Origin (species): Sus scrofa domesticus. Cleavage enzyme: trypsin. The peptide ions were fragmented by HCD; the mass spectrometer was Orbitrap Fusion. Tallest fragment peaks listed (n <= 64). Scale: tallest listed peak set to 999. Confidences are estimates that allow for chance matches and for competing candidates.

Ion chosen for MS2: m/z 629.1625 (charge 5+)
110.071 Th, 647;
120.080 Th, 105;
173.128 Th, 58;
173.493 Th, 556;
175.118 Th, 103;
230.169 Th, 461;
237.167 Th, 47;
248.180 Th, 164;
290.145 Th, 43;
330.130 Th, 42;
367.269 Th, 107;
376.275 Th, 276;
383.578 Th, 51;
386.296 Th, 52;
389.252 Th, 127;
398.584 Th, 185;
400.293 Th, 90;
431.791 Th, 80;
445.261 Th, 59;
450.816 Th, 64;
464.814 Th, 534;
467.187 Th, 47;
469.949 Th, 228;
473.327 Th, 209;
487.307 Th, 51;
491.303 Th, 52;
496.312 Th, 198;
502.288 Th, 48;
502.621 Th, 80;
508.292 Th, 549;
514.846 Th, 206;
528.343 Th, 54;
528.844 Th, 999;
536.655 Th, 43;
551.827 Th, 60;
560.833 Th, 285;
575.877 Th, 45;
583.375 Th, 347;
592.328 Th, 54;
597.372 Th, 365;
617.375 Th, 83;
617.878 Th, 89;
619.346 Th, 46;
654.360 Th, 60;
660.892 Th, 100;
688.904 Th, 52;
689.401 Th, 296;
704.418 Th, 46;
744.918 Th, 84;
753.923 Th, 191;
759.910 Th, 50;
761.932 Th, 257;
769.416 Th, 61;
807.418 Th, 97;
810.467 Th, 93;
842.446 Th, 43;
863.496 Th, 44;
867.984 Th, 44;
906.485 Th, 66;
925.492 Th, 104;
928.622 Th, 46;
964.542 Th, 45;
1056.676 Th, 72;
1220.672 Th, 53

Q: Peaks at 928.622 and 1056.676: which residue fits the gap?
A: The observed gap, 128.054, agrees with the residue mass of glutamine (Q), 128.059.

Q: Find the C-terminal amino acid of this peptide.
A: Residue: lysine (K).

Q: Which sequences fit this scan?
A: {"[+229.1629]-VK[+229.1629]LEQHVDDLEGSLEQ[+0.9840]EK[+229.1629]K[+229.1629]": "98%"}

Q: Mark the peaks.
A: 110.07 is imm(H), 230.17 is tag ion, 330.13 is int VDD, 367.27 is y2++, 376.28 is y1, 398.58 is b6+++, 400.29 is b3++, 431.79 is y3++, 464.81 is b4++, 467.19 is int HVDD, 469.95 is b8+++, 487.31 is y4-H2O++, 496.31 is y4++, 508.29 is b9+++, 528.84 is b5++, 551.83 is y5-H2O++, 560.83 is y5++, 597.37 is b6++, 617.38 is y6++, 617.88 is y6++ M+1, 660.89 is y7++, 689.40 is y8++, 704.42 is b8++, 744.92 is y9-H2O++, 753.92 is y9++, 761.93 is b9++, 810.47 is y10++, 867.98 is y11++, 925.49 is y12++, 928.62 is b4, 1056.68 is b5

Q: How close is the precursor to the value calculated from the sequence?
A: Expected m/z 629.1621; deviation +0.7 ppm.

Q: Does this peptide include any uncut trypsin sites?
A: Yes, 2: after K2 and K18.

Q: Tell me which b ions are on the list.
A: b3, b4, b5, b6, b8 and b9.